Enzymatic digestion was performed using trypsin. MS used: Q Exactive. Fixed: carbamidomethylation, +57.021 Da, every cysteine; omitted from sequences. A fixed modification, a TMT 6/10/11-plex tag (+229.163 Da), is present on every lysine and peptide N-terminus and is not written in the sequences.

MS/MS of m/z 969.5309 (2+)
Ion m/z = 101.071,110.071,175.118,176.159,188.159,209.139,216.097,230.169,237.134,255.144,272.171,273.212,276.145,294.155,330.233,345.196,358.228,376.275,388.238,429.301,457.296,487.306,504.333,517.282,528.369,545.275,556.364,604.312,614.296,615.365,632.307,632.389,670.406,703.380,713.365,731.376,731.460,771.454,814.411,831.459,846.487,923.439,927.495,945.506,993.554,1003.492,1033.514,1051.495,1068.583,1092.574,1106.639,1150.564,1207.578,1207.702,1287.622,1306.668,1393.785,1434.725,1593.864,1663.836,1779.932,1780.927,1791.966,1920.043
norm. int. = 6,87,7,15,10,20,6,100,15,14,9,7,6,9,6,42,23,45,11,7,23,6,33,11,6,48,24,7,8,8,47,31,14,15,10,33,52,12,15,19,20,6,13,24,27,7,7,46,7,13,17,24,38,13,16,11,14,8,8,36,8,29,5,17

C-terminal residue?
Lysine, i.e. K.

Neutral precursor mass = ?
Evaluating 2 × (m/z − 1.00728) gives 1937.047 Da.

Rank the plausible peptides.
DAESVTLFDVQQK
Assignment confidence: almost certain

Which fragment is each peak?
immonium Q 101.071
cleaved tag 230.169
b1 345.196
y1 376.275
a2 388.238
y2-NH3 487.306
y2 504.333
a3 517.282
b3 545.275
a4 604.312
b4-H2O 614.296
y3-NH3 615.365
b4 632.307
y3 632.389
a5 703.380
b5-H2O 713.365
b5 731.376
y4 731.460
b6-H2O 814.411
y5 846.487
b7-H2O 927.495
b7 945.506
y6 993.554
b8 1092.574
y7 1106.639
b10 1306.668
y10 1393.785
b11 1434.725
y12 1593.864